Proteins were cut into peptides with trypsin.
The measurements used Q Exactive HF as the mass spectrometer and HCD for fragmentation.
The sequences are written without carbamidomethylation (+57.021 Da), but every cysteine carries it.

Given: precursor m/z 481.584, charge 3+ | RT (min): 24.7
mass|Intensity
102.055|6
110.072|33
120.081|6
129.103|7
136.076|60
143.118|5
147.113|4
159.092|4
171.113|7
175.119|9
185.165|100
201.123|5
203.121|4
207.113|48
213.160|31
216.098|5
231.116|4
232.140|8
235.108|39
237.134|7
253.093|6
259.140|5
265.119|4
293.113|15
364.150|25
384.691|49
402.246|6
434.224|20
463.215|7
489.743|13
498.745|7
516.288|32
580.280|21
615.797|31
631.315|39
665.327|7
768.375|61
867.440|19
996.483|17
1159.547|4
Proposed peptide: IVAYEVHDNGIGR, secure, 99%
Modifications: none
Molecular formula: C63H99N19O20
Calculated mass: 1441.7314 Da
Share of listed intensity explained: 95%
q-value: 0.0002
Fragment matches: 102.055 immonium E | 110.072 immonium H | 136.076 immonium Y | 143.118 VA-28 internal | 171.113 VA internal | 175.119 y1 | 185.165 a2 | 207.113 AY-28 internal | 213.160 b2 | 232.140 y2 | 235.108 AY internal | 237.134 VH internal | 253.093 HD internal | 265.119 YE-28 internal | 293.113 YE internal | 364.150 AYE internal | 384.691 y7^2+ | 402.246 y4 | 434.224 y8^2+ | 463.215 VAYE internal | 489.743 y9-18^2+ | 498.745 y9^2+ | 516.288 y5 | 580.280 y10^2+ | 615.797 y11^2+ | 631.315 y6 | 665.327 y12^2+ | 768.375 y7 | 867.440 y8 | 996.483 y9 | 1159.547 y10